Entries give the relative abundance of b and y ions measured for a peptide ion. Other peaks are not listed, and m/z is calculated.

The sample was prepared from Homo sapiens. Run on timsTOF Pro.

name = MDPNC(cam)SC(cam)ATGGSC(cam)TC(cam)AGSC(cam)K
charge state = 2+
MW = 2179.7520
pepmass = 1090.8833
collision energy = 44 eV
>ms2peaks
	451.197|94 y4
	522.234|94 y5
	682.265|35 y6
	783.312|60 y7
	865.264|100 b7
	936.301|66 b8
	943.343|49 y8
	1030.375|61 y9
	1037.349|54 b9
	1087.396|55 y10
	1094.370|53 b10
	1144.418|59 y11
	1238.423|61 b12
	1245.466|84 y12
	1316.503|78 y13
	1476.533|13 y14
END

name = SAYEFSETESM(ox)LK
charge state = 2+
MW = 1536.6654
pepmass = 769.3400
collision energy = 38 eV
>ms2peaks
	322.140|78 b3
	407.232|79 y3
	451.182|39 b4
	494.264|75 y4
	598.251|29 b5
	623.307|100 y5
	724.355|46 y6
	853.397|85 y7
	940.429|53 y8
	1087.498|50 y9
	1216.540|43 y10
END

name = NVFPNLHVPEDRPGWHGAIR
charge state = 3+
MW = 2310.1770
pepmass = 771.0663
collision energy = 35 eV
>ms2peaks
	525.291|96 y9++
	582.805|84 y10++
	685.367|84 b6
	695.852|91 y12++
	745.387|82 y13++
	813.916|71 y14++
	822.426|70 b7
	870.458|81 y15++
	893.474|24 y8
	921.494|68 b8
	927.480|100 y16++
	976.006|79 y17++
	976.979|32 b17++
	1049.540|88 y18++
END